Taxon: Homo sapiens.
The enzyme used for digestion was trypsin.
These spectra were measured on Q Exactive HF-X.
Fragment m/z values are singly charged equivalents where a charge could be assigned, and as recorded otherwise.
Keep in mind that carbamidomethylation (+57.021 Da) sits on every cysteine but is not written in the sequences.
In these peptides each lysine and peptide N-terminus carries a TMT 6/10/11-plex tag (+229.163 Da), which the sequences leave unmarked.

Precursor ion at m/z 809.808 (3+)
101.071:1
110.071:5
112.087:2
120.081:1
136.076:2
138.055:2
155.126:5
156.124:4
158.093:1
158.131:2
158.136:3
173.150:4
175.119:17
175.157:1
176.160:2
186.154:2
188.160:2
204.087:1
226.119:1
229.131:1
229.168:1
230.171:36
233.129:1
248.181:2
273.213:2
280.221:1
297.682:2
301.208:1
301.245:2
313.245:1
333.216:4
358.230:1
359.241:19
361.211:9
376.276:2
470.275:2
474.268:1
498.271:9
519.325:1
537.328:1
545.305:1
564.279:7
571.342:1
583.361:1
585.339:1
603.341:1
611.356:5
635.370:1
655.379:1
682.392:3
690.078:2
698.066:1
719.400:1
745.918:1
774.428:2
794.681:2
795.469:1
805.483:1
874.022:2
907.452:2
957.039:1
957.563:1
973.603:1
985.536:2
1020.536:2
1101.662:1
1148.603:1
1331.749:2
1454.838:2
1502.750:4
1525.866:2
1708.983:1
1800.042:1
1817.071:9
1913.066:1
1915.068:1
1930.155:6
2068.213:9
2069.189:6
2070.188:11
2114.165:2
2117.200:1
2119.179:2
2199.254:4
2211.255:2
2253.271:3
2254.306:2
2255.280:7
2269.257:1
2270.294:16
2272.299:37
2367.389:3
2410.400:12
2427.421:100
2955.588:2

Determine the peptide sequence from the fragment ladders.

Neutral precursor mass: 2426.402 Da, from m/z 809.808 at charge 3+.

Reading the y ions from the C-terminus, with water plus a proton (19.018) as the start:
y1 175.119: +156.101 = R
y3 359.241: +184.122 = possibly A + L/I (order not shown)
y4 474.268: +115.027 = D
y5 545.305: +71.037 = A
y7 973.603: +428.298 = possibly A + K(+229.16) (order not shown)
y8 1101.662: +128.059 = Q
y10 1331.749: +230.087 = possibly E + T (order not shown)
y? 1817.071: +485.322 = possibly K(+229.16) + Q (order not shown)
y? 1930.155: +113.084 = L/I
Subtracting the last y ion from MH+: 497.25 = possibly H + M, after taking off the terminal +229.16 (order not shown)

With a proton (1.007) as the starting point, the b ladder from the N-terminus reads:
b1 361.211: +360.204 = M with the terminal +229.16
b2 498.271: +137.060 = H
b3 611.356: +113.085 = L/I
b4 682.392: +71.036 = A
b? 1525.866: +843.474 = a gap (residues unknown)
b? 2069.189: +543.323 = possibly K(+229.16) + W (order not shown)
Beyond the last b ion, up to the whole peptide (MH+, less water): 340.21 = a gap (residues unknown)

From b 682.392, y 1331.749 and the neutral mass: 414.28 = possibly G + K(+229.16) (order not shown)
From b 1525.866, y 973.603 and the neutral mass: 71.05 = A
From b 1525.866, y 545.305 and the neutral mass: 357.25 = K(+229.16)

These steps get as far as MHLA{414.28}{230.087}QAKAD{184.122}R, leaving the gaps open. Read L as L or I.

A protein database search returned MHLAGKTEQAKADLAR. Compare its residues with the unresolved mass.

Gap 414.28 -> GK[+229.1629] (414.279)
Gap 230.087 -> TE (230.090)
Gap 184.122 -> LA (184.121)
Whole peptide: calculated 2426.404 Da, measured 2426.402.

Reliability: firm
Assigned peaks: 175.119 [y1]; 359.241 [y3]; 474.268 [y4]; 545.305 [y5]; 973.603 [y7]; 1101.662 [y8]; 1331.749 [y10]; 1817.071 [y13]; 1930.155 [y14]; 361.211 [b1]; 498.271 [b2]; 611.356 [b3]; 682.392 [b4]; 1525.866 [b10]; 2069.189 [b13]; 158.093 [y1-17]; 229.131 [y2-17]; 1800.042 [y13-17]; 719.400 [b9-17^2+]; 333.216 [a1]; 470.275 [a2]; 583.361 [a3]; 2427.421 [precursor]; 101.071 [Q immonium]; 110.071 [H immonium]; 112.087 [R-17 immonium]; 230.171 [cleaved tag]; 2070.188 [b13 isotope]